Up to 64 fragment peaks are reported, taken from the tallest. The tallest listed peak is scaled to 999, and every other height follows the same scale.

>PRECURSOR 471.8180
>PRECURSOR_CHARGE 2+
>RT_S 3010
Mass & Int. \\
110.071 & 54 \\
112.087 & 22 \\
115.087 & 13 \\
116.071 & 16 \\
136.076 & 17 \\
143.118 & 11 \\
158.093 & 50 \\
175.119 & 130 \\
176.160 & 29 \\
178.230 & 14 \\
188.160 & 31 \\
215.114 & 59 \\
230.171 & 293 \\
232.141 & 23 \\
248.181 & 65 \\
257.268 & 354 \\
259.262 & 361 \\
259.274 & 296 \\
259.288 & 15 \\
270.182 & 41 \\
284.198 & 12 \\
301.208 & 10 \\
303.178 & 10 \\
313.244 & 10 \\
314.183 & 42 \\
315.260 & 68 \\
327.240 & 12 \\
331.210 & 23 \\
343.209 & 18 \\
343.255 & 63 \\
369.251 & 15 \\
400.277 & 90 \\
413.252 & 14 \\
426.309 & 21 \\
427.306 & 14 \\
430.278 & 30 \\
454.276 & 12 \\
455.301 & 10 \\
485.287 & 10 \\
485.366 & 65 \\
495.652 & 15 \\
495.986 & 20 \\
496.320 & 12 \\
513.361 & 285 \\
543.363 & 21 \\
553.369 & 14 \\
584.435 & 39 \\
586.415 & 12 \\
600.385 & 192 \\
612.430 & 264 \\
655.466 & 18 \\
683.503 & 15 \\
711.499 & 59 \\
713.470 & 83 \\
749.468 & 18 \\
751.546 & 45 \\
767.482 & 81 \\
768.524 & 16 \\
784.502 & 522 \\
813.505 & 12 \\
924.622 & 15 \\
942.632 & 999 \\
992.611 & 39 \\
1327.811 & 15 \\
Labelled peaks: [(112.087, "immonium R-NH3"), (158.093, "y1-NH3"), (175.119, "y1"), (215.114, "y2-NH3"), (230.171, "intact tag"), (232.141, "y2"), (270.182, "int. GIV"), (314.183, "y3-NH3"), (315.260, "a1"), (331.210, "y3"), (343.255, "b1"), (369.251, "int. GIVV"), (400.277, "b2"), (413.252, "y4-NH3"), (430.278, "y4"), (485.366, "a3"), (513.361, "b3"), (543.363, "y5"), (584.435, "a4"), (600.385, "y6"), (612.430, "b4"), (683.503, "a5"), (711.499, "b5"), (768.524, "b6"), (942.632, "p")]
Candidate: (+229.16)-IGIVVGR (very strong)
PTMs: a TMT 6/10/11-plex tag on the N-terminus
Precursor mass error: -1.1 ppm
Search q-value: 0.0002
Protein: 6,7-dimethyl-8-ribityllumazine synthase (ribH, P11998)
Protein positions: 15-21
Protein's organism: Bacillus subtilis
Measured neutral mass: 941.621 Da

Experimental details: organism=Bacillus subtilis PY79. Conditions of this sample: strain: PY79; material: mature spores; extract: high pH reversed-phase peptide fraction; fraction: 7. Protease for the digest: trypsin. Acquired on Orbitrap Fusion.